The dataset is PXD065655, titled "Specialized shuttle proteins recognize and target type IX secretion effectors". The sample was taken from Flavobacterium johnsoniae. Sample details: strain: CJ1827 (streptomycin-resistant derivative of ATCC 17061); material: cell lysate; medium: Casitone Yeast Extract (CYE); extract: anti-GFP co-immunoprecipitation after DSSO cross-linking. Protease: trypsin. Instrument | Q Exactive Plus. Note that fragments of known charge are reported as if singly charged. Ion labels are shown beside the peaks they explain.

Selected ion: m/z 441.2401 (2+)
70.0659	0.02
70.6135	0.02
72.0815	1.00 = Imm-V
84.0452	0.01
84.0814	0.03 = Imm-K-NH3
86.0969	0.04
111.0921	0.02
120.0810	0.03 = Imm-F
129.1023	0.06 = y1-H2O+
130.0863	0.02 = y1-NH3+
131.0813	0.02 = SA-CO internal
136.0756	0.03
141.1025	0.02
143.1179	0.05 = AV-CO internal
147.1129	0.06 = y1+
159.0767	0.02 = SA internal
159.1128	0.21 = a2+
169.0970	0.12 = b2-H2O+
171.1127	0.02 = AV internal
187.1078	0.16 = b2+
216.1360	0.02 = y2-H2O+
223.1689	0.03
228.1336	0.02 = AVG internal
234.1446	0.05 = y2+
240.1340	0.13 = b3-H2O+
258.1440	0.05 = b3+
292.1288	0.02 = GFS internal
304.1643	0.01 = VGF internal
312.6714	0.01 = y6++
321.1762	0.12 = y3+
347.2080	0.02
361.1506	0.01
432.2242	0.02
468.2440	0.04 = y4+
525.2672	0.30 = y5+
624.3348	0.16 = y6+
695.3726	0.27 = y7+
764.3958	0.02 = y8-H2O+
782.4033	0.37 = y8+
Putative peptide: VSAVGFSSK (prob. 99%)
Formula: C39H64N10O13
Error: +0.2 ppm
Share of listed intensity explained: 93%
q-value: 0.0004
From protein: Iron complex outermembrane recepter protein (SAMN05444388_11291, A0A1M5TY00)
Position in protein: 77-85
Taxon: Flavobacterium johnsoniae
Measured neutral mass: 880.466 Da
Residues whose order the peaks leave open: none